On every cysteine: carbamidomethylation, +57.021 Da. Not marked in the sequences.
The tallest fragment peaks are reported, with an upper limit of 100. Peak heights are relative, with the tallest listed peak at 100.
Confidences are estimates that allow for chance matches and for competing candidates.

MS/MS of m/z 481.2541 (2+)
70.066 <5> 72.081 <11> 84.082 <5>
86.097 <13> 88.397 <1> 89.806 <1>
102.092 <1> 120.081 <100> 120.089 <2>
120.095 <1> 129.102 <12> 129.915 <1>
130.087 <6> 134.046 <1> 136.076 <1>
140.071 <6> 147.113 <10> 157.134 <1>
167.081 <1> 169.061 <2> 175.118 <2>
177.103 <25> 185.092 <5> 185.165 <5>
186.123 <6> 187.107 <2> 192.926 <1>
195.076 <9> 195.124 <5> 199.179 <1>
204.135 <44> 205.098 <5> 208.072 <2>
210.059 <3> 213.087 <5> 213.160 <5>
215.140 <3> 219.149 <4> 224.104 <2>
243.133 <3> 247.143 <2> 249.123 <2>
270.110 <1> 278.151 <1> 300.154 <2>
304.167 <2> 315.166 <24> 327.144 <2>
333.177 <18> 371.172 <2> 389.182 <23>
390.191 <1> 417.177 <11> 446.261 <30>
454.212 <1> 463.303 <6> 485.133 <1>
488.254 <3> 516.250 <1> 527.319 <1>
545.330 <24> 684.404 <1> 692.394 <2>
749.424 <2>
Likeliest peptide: (-17.03)-QTGFVLEGK
Certainty: confident, 99%
Other possibilities: n/a
PTMs: cyclisation to pyroglutamate on the N-terminus; Chemical formula: C44H68N10O14; Calculated mass: 960.4916 Da; Error: +2.1 ppm; Matched intensity: 88%; Bond coverage: 7 of 8; From protein: Small ribosomal subunit protein uS2 (rps-0, P46769); Residues: 192-200; Protein's organism: Caenorhabditis elegans
Assigned peaks: y1 +K at 147.113 | y2 +G at 204.135 | y3 +E at 333.177 | y4 +L at 446.261 | y5 +V at 545.330 | y6 +F at 692.394 | y7 +G at 749.424 | b2 +(-17.03)-QT at 213.087 | b3 +G at 270.110 | b4 +F at 417.177 | b5 +V at 516.250 | y1-H2O at 129.102 | y1-NH3 at 130.087 | y2-H2O at 186.123 | y2-NH3 at 187.107 | y3-H2O at 315.166 | y5-H2O at 527.319 | b2-H2O at 195.076 | a2 at 185.092 | a4 at 389.182 | a5 at 488.254 | internal-GF-CO at 177.103 | internal-VL-CO at 185.165 | internal-GF at 205.098 | internal-VL at 213.160 | internal-LE-CO at 215.140 | internal-FV-CO at 219.149 | internal-LE at 243.133 | internal-FV at 247.143 | internal-LEG at 300.154 | internal-GFV at 304.167 | V immonium at 72.081 | K-NH3 immonium at 84.082 | L/I immonium at 86.097 | F immonium at 120.081

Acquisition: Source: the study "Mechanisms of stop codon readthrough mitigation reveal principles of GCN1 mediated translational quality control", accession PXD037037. The study covers Caenorhabditis elegans and Homo sapiens. Cleaved with trypsin. Acquired on Q Exactive HF with HCD.